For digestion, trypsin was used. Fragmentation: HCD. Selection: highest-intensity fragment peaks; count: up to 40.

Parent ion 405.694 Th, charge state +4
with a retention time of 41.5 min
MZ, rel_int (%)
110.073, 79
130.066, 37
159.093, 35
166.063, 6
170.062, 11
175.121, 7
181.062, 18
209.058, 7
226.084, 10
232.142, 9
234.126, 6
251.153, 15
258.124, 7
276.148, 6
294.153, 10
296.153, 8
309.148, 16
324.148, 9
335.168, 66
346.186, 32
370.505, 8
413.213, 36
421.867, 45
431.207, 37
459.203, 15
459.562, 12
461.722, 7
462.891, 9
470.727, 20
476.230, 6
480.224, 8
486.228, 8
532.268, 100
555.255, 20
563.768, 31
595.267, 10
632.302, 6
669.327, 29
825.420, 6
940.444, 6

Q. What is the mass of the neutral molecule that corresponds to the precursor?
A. Result 1618.747 Da; calc: (m/z − 1.00728) × 4.

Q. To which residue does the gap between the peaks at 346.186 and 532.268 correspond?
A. A residue mass of 186.079, that of tryptophan (W), matches the observed gap of 186.082.

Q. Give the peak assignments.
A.
175.121 → y1+
232.142 → y2+
346.186 → y3+
532.268 → y4+
669.327 → y5+
335.168 → y5++
825.420 → y7+
413.213 → y7++
940.444 → y8+
470.727 → y8++
563.768 → y9++
632.302 → y10++
421.867 → y10+++
459.562 → y11+++
258.124 → y4-NH3++
461.722 → y8-H2O++
555.255 → y9-NH3++
226.084 → b2-H2O+
476.230 → b4-H2O+
251.153 → int. LH
296.153 → int. HW-CO
324.148 → int. HW
110.073 → immonium H
159.093 → immonium W

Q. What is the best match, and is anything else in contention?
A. ENLHWDGVHWNGR
Confidence: 99%